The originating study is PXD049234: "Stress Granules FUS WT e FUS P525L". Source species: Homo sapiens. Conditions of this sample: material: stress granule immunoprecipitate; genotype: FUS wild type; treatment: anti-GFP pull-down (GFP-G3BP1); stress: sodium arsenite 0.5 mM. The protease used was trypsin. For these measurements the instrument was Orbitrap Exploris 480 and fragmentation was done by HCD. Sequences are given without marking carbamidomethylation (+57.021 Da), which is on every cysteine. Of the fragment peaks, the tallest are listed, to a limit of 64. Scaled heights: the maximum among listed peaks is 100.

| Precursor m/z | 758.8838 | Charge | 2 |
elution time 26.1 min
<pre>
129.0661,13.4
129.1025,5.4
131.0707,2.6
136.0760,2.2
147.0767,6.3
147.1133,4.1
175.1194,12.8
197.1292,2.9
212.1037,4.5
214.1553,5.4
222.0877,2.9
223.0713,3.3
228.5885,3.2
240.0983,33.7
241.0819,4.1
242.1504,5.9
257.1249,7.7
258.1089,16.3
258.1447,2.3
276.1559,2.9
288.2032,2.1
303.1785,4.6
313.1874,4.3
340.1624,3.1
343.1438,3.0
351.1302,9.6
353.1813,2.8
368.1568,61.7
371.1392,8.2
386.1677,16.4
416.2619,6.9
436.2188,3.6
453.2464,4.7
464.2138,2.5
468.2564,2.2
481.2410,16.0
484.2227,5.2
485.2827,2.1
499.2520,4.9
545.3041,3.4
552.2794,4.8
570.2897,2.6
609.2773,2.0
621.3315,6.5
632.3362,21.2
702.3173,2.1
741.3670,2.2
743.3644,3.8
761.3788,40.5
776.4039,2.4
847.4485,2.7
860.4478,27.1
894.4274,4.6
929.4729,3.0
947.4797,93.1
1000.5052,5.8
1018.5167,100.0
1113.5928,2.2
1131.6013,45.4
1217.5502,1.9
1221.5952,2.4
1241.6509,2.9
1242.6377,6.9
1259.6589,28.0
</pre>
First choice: EQQLASVESELQR
Conf.: almost certain
Modifications: none
Molecular formula: C62H105N19O25
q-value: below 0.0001
Protein match: Centrosomal protein of 120 kDa (CEP120, Q8N960)
Location: 723-735
Taxon: Homo sapiens
Observed mass: 1515.753 Da
Residues whose order the peaks leave open: E1-Q2
Peaks accounted for:
- 175.1194: y1
- 214.1553: internal QL-CO
- 240.0983: b2-H2O
- 241.0819: b2-NH3
- 242.1504: internal QL
- 257.1249: internal QQ
- 258.1089: b2
- 258.1447: internal ASV
- 303.1785: y2
- 313.1874: internal QLA
- 368.1568: b3-H2O
- 386.1677: b3
- 416.2619: y3
- 481.2410: b4-H2O
- 499.2520: b4
- 545.3041: y4
- 552.2794: b5-H2O
- 570.2897: b5
- 621.3315: y11-H2O++
- 632.3362: y5
- 743.3644: y6-H2O
- 761.3788: y6
- 860.4478: y7
- 929.4729: y8-H2O
- 947.4797: y8
- 1000.5052: y9-H2O
- 1018.5167: y9
- 1113.5928: y10-H2O
- 1131.6013: y10
- 1241.6509: y11-H2O
- 1242.6377: y11-NH3
- 1259.6589: y11